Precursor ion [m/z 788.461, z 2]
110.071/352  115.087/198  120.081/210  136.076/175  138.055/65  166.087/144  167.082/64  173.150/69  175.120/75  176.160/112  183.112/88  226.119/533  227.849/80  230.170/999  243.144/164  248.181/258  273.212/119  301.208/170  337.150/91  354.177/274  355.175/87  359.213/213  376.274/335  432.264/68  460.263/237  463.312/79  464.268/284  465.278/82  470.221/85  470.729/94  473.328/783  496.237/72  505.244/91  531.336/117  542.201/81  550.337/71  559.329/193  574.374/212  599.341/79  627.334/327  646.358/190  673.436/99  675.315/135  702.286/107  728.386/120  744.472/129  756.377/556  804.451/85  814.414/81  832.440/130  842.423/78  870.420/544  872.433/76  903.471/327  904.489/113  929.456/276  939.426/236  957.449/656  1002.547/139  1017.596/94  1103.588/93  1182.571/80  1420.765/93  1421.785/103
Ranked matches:
1. [+229.1629]-Q[+0.9840]TVSWAVTPK[+229.1629]: 99%
Modifications: a TMT 6/10/11-plex tag on the N-terminus, deamidation on Q1 and a TMT 6/10/11-plex tag on K10
Chemical formula: C67[13C]8H120N14[15N]2O20
Calculated monoisotopic mass: 1574.9074 Da
Cleavages seen: 9 of 9
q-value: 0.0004
Measured neutral mass: 1574.907 Da
Ions assigned:
mz,ion
376.274,y1
473.328,y2
574.374,y3
673.436,y4
744.472,y5
1017.596,y7
359.213,b1
460.263,b2
559.329,b3
646.358,b4
832.440,b5
903.471,b6
1002.547,b7
1103.588,b8
814.414,b5-H2O
432.264,a2
531.336,a3
230.170,cleaved tag

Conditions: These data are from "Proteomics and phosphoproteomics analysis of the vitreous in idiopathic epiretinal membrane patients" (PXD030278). Sample: Homo sapiens. Vitreous lysed with protease and phosphatase inhibitors, acetone-precipitated, trypsin-digested, TMT-labelled, high-pH RP fractionated into 9 fractions, IMAC phosphopeptide enrichment; nanoLC-MS/MS on Orbitrap Exploris 480 with FAIMS, DDA HCD. For digestion, trypsin was used. Data were collected with HCD fragmentation on Orbitrap Exploris 480.